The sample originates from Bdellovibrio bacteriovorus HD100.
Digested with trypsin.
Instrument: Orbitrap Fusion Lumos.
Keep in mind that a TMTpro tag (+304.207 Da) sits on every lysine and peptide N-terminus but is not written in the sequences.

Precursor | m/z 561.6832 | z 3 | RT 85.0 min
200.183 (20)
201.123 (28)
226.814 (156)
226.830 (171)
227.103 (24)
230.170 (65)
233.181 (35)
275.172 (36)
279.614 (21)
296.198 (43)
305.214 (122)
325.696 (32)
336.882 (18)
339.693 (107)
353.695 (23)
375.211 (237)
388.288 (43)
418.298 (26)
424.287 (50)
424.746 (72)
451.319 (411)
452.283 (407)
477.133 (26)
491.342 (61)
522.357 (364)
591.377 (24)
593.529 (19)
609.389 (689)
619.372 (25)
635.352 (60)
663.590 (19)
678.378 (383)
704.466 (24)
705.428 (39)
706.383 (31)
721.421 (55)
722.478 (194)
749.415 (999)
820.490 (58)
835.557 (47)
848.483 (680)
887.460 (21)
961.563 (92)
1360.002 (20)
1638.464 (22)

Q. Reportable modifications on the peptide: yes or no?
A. No modifications to list.

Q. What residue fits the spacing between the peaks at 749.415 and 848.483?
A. The peaks are 99.068 apart, matching valine (V) with residue mass 99.068.

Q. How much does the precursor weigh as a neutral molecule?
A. The neutral mass is 1682.028 Da, from (m/z − 1.00728) × 3.

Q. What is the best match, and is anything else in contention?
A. FPEAVLLSAK, probability 99%

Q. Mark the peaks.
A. 201.123 (internal-LS), 227.103 (internal-PE), 305.214 (intact tag), 424.287 (a1), 451.319 (y1), 452.283 (b1), 522.357 (y2), 591.377 (y3-18), 609.389 (y3), 678.378 (b3), 704.466 (y4-18), 721.421 (a4), 722.478 (y4), 749.415 (b4), 820.490 (a5), 835.557 (y5), 848.483 (b5), 961.563 (b6)

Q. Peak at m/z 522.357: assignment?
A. Ion: y2. m/z: 522.357. Corresponds to the last 2 residues (AK), charge 1+.